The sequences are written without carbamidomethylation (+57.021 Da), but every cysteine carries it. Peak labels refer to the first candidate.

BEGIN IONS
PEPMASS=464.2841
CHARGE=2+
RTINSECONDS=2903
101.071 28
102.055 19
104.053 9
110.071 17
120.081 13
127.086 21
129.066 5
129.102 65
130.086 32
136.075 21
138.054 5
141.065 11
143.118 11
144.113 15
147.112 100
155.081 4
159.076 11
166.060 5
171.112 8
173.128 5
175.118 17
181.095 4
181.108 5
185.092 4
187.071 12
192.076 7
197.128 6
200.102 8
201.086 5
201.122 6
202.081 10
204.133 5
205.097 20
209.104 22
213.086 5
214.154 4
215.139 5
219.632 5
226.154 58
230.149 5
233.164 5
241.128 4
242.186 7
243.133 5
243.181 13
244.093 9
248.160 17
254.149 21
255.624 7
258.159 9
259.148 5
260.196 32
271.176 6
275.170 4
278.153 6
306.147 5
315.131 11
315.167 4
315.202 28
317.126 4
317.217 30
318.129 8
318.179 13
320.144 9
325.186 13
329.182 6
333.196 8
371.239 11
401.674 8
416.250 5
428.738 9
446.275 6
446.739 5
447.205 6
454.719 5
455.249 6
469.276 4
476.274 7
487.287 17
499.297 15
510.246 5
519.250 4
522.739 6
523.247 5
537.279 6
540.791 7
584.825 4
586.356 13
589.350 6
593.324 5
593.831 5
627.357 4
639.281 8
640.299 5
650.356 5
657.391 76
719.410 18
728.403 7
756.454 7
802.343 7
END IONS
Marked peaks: {"y1 +K": 147.112, "y3 +PA": 315.202, "y4 +T": 416.250, "y5 +A": 487.287, "y6 +V": 586.356, "y7 +A": 657.391, "y8 +V": 756.454, "b2 +(carb)-KV": 271.176, "y1-18": 129.102, "y1-17": 130.086, "y2-17": 201.122, "y5-18": 469.276, "b2-17": 254.149, "b3-17": 325.186, "a1": 144.113, "a2": 243.181}
Candidates, best first: {"(carb)-KVAVATPAK": 0.99}
Mods: carbamylation on the N-terminus
Chemical formula: C41H74N12O12
Calculated monoisotopic mass: 926.5549 Da
Precursor error: -1.4 ppm
Explained intensity: 35%
From protein: Nucleolin (NCL, P19338)
Protein positions: 71-79
Protein's organism: Homo sapiens
Residues the ladder does not order: P7-A8

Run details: The specimen is from Homo sapiens. Experimental condition: material: cell line; strain: 59M. Proteolysis: trypsin. Which fragmentation method? HCD.